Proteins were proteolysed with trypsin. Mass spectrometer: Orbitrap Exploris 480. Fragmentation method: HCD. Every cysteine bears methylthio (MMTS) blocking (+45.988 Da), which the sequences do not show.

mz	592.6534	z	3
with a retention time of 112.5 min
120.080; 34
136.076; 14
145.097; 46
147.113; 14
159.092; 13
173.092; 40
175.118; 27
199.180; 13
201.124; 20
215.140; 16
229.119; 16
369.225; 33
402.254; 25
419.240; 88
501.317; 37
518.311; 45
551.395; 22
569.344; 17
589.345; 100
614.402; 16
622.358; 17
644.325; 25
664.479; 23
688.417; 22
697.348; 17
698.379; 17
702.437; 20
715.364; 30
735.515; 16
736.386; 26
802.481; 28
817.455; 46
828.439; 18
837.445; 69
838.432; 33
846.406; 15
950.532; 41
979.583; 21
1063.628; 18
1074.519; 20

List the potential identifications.
WTQTLSELDLAVPFR [near certain]

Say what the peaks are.
175.12 (y1); 419.24 (y3); 518.31 (y4); 589.35 (y5); 702.44 (y6); 817.46 (y7); 846.41 (b7); 1074.52 (b9); 736.39 (y13-NH3++); 120.08 (imm(F)); 159.09 (imm(W))

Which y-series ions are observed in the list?
y1, y3, y4, y5, y6 and y7.